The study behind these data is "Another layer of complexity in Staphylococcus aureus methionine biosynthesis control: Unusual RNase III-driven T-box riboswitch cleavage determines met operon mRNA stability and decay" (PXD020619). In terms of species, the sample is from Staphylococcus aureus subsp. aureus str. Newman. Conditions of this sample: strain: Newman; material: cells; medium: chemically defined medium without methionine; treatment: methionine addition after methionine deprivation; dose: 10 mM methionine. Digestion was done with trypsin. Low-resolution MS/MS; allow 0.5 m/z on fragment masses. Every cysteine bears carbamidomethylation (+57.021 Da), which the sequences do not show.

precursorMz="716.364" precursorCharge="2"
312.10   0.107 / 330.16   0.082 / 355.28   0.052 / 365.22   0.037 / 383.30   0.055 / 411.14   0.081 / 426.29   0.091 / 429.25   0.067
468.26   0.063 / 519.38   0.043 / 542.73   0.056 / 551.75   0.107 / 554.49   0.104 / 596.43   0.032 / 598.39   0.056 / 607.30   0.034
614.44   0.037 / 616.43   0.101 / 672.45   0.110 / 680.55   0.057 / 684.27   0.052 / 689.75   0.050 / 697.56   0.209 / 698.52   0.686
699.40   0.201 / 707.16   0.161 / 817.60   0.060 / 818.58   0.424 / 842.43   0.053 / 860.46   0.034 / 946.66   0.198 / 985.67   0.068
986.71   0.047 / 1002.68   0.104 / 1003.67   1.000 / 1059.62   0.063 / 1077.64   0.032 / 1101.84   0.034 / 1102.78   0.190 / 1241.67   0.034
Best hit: EAEVGQTYQATVK(+8.01), 99%
Mods: a heavy SILAC label on K13 | Elemental formula: C55[13C]6H98N14[15N]2O23 | Monoisotopic mass: 1430.7133 Da | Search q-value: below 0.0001 | Protein's organism: Staphylococcus aureus
Peak labels: b3-H2O (312.10), b3 (330.16), y3 (355.28), y4 (426.29), b4 (429.25), b5-H2O (468.26), y10++ (551.75), y5 (554.49), b6-H2O (596.43), b6 (614.44), y11++ (616.43), b7-H2O (697.56), b7-NH3 (698.52), b7-NH3 isotope (699.40), y7 (818.58), b8-H2O (860.46), y8 (946.66), y9-H2O (985.67), y9 (1003.67), b10-H2O (1059.62), b10 (1077.64), y10 (1102.78)